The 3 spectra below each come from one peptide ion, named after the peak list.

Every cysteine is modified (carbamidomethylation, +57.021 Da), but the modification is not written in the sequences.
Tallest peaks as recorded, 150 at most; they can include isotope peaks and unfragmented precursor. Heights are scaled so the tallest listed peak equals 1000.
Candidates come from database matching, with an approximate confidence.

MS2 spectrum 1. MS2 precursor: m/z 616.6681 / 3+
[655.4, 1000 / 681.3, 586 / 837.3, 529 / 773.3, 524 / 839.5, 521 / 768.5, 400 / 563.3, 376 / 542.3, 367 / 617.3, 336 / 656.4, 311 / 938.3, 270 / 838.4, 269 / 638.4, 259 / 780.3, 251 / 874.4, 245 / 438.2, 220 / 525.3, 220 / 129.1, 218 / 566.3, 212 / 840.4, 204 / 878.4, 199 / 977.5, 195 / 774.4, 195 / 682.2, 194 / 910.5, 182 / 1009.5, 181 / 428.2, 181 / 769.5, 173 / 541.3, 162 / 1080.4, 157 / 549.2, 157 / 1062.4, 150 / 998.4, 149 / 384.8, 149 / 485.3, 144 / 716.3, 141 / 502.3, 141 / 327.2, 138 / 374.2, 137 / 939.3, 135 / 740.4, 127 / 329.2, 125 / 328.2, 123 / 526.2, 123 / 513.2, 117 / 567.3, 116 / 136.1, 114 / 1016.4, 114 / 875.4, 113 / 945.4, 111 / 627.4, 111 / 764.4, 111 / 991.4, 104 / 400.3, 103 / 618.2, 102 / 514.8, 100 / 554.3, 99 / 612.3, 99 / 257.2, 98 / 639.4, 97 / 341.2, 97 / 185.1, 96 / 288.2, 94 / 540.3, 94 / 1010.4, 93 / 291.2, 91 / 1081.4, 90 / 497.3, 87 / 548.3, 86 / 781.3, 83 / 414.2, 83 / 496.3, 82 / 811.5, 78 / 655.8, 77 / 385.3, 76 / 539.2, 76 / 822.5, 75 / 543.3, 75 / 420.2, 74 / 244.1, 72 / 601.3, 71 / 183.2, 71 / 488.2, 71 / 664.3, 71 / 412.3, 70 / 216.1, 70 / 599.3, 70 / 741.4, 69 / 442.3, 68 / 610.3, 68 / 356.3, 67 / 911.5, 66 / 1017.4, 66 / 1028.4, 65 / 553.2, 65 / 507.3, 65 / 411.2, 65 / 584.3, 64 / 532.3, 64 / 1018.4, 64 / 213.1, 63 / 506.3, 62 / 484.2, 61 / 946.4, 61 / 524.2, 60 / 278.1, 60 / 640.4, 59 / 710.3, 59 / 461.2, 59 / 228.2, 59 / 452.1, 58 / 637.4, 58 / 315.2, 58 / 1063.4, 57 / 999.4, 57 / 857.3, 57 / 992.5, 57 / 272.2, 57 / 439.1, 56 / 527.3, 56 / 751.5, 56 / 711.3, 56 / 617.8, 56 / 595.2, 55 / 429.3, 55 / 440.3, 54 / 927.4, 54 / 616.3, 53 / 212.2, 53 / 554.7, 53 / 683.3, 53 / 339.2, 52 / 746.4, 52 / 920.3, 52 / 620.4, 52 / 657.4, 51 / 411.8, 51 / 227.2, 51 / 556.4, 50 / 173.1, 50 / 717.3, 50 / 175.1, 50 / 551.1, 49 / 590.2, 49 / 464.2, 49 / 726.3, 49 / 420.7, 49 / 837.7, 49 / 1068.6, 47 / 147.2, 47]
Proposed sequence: KVVTNLLAATGVDQM[+15.9949]GSK - 99%
Chemical formula: C78H138N22O27S
Species: Trichodesmium erythraeum
Peak labels:
147.2: y1
291.2: y3
438.2: y4
566.3: y5
681.3: y6
341.2: y6(2+)
780.3: y7
837.3: y8
938.3: y9
1009.5: y10
1080.4: y11
228.2: b2
327.2: b3
428.2: b4
542.3: b5
655.4: b6
768.5: b7
384.8: b7(2+)
839.5: b8
910.5: b9
506.3: b10(2+)
1068.6: b11
584.3: b12(2+)
549.2: y5-17
524.2: b5-18
525.3: b5-17
637.4: b6-18
822.5: b8-17
400.3: a4
627.4: a6
740.4: a7
429.3: b4 13C
439.1: y4 13C
543.3: b5 13C
682.2: y6 13C
769.5: b7 13C
781.3: y7 13C
840.4: b8 13C
911.5: b9 13C
939.3: y9 13C
1010.4: y10 13C
1081.4: y11 13C

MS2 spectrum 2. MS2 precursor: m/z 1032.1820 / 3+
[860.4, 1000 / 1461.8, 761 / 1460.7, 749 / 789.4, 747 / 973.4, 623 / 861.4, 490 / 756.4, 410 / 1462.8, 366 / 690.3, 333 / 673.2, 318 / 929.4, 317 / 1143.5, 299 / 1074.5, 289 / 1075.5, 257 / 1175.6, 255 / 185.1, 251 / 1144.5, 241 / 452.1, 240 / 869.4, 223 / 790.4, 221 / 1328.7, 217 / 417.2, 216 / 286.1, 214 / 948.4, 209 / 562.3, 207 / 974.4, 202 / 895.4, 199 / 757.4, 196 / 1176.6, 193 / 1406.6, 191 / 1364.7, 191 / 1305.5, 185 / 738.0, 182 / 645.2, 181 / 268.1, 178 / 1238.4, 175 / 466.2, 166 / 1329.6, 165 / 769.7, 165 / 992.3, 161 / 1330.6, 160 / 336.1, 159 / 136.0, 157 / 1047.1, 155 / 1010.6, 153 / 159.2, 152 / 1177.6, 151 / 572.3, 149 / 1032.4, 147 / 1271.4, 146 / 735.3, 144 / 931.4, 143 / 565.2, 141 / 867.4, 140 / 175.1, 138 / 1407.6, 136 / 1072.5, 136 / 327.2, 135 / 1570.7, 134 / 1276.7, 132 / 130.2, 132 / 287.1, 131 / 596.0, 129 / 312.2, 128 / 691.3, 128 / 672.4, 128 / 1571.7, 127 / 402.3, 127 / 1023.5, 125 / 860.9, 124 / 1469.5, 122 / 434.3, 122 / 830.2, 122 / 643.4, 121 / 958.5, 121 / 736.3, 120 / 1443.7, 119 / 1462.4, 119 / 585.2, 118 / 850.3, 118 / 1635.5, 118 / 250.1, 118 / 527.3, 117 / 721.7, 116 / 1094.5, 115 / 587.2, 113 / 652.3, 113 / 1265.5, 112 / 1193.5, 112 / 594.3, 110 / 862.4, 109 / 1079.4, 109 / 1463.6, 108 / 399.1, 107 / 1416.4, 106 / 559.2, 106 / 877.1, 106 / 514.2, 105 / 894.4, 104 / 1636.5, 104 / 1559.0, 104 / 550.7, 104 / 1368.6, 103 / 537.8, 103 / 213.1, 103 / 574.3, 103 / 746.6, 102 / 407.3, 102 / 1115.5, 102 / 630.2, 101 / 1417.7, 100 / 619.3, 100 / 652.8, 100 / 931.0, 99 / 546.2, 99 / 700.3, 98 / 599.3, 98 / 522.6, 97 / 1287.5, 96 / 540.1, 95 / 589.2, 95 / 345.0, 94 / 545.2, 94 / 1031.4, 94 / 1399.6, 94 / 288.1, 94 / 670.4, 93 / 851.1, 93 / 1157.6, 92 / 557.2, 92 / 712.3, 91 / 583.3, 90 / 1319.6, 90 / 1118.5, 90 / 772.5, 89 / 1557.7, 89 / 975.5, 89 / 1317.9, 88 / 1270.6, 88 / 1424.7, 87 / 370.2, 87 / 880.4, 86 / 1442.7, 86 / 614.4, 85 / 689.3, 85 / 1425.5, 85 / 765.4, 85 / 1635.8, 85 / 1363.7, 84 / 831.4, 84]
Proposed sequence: LVYGLM[+15.9949]HQNAWSAFPSTTTLAVQCGAVR - 99%
Chemical formula: C137H212N38O40S2
Species: Trichodesmium erythraeum
Peak labels:
175.1: y1
402.3: y4
562.3: y5
690.3: y6
789.4: y7
860.4: y8
973.4: y9
1074.5: y10
1175.6: y11
1276.7: y12
1363.7: y13
213.1: b2
958.5: b8
1072.5: b9
1143.5: b10
572.3: b10(2+)
327.2: y3-18
545.2: y5-17
1157.6: y11-18
1399.6: b12-17
185.1: a2
1115.5: a10
1460.7: b27(2+) or y14
136.0: immonium Y
691.3: y6 13C
790.4: y7 13C
974.4: y9 13C
1144.5: b10 13C
1176.6: y11 13C

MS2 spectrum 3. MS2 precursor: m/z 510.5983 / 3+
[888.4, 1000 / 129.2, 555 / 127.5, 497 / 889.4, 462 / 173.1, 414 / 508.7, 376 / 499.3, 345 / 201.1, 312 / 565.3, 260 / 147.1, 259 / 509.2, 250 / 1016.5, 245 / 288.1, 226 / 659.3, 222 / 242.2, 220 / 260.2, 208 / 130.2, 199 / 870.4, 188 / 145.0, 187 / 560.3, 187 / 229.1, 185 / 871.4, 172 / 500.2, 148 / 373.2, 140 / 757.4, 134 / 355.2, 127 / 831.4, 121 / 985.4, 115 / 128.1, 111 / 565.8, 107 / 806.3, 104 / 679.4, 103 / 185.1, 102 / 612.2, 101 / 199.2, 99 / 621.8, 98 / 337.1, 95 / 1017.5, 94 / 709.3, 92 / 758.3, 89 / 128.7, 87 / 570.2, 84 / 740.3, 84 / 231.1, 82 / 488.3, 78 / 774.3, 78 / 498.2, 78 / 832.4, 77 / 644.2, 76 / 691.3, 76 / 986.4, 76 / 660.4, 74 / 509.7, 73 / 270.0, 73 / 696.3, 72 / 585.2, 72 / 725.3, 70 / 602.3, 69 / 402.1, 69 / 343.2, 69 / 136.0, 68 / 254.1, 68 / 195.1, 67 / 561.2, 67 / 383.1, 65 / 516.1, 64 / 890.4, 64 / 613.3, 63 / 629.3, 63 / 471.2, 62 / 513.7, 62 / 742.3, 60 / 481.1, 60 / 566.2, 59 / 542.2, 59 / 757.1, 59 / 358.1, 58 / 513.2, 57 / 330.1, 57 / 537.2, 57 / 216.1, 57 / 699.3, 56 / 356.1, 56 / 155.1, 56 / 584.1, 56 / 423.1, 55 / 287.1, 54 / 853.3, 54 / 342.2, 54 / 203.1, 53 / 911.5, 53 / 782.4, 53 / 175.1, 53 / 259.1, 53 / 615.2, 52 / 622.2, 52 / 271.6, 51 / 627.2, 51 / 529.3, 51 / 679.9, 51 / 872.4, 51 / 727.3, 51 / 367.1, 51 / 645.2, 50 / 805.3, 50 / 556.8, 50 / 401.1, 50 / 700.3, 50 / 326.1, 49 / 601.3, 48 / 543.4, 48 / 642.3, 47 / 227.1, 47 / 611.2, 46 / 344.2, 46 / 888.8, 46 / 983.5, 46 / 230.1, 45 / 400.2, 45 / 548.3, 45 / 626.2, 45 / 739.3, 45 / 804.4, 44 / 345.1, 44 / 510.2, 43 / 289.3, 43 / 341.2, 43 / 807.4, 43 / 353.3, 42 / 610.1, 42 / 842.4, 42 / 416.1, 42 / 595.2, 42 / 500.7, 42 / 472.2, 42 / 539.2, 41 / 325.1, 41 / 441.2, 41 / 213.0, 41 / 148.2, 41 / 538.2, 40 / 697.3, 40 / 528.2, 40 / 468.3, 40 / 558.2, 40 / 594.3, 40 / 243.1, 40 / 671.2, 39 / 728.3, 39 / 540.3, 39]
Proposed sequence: GDDLLKGGDGNDILK - 99%
Chemical formula: C64H108N18O25
Peak labels:
147.1: y1
260.2: y2
373.2: y3
488.3: y4
602.3: y5
659.3: y6
774.3: y7
831.4: y8
888.4: y9
1016.5: y10
565.3: y11(2+)
621.8: y12(2+)
679.4: y13(2+)
173.1: b2
288.1: b3
401.1: b4
201.1: b4(2+)
699.3: b7
129.2: y1-18
242.2: y2-18
355.2: y3-18
870.4: y9-18
570.2: b12-18(2+)
145.0: a2
660.4: y6 13C
832.4: y8 13C
1017.5: y10 13C

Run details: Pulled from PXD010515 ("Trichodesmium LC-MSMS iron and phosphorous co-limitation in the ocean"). Material from Trichodesmium erythraeum IMS101 was analysed. The enzyme used for digestion was trypsin. The instrument in this experiment was Orbitrap Fusion. The fragment scans are low resolution (about ±0.5 m/z).